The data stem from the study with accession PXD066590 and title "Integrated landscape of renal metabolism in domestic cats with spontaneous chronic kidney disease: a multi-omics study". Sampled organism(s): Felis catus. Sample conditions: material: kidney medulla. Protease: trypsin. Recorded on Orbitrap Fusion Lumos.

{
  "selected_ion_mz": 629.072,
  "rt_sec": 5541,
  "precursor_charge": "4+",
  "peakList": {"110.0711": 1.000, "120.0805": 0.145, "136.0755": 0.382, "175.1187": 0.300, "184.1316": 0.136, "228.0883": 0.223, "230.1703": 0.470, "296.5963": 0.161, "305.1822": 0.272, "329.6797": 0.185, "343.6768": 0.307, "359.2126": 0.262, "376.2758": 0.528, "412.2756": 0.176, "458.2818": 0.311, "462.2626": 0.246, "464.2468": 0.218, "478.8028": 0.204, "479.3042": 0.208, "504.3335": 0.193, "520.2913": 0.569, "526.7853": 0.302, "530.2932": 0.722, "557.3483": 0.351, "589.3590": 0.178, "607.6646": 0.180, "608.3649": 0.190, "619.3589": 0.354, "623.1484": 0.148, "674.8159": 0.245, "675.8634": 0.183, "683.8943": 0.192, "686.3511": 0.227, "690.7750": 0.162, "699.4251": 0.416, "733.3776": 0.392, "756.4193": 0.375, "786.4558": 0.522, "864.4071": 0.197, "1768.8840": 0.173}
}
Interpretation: [TMT6plex]-EVVAASHELGQDYEHVTMLR
Conf.: 0.99
Formula: C106[13C]4H174N29[15N]O35S
Theoretical neutral mass: 2512.2583 Da
Explained intensity: 57%
Source protein: Spectrin beta chain (SPTBN2, A0ABI8ASC8)
Position in protein: 1738-1757
Taxon: Felis catus
Order taken from the database: G10-Q11, Y13-E14, T17-L19
Identified fragments: 110.0711 [imm H] | 520.2913 [y4] | 786.4558 [b6] | 230.1703 [intact tag] | 699.4251 [b5] | 733.3776 [b12²⁺] | 136.0755 [imm Y] | 756.4193 [y6] | 619.3589 [y5] | 557.3483 [b3] | 458.2818 [b2] | 526.7853 [b8²⁺] | 175.1187 [y1] | 359.2126 [b1] | 462.2626 [b7²⁺] | 674.8159 [y11²⁺] | 864.4071 [y14²⁺] | 675.8634 [b11²⁺]